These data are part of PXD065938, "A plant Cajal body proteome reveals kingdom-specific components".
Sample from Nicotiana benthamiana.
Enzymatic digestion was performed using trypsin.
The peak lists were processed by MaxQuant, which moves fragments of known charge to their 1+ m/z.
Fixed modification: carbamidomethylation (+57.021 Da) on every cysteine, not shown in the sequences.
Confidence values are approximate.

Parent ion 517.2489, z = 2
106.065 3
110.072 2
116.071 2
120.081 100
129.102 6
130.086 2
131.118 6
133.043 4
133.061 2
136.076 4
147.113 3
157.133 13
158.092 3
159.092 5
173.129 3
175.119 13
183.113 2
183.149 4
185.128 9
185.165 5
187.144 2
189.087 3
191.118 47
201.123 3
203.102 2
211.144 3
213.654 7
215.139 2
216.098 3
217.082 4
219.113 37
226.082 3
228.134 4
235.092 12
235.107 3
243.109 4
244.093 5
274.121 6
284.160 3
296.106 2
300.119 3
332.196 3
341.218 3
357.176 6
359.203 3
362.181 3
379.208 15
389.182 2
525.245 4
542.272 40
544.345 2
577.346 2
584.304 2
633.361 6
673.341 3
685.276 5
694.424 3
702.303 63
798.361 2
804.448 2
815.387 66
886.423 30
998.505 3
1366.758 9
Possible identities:
#1 FALCYGFR	99%
Modified residues: only the fixed ones
Molecular formula: C49H68N12O11S
Precursor mass error: -1.8 ppm
Intensity explained: 74%
Bond coverage: 6 of 7
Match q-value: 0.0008
Neutral mass: 1032.483 Da
Order taken from the database: G6-F7
Ions assigned:
  120.081 F immonium
  815.387 y6
  702.303 y5
  191.118 a2
  542.272 y4
  219.113 b2
  886.423 y7
  379.208 y3
  157.133 int. AL-CO
  175.119 y1
  185.128 int. AL
  274.121 int. LC
  685.276 y5-NH3
  136.076 Y immonium
  133.043 C(cam) immonium
  525.245 y4-NH3
  158.092 y1-NH3
  332.196 b3
  362.181 y3-NH3
  798.361 y6-NH3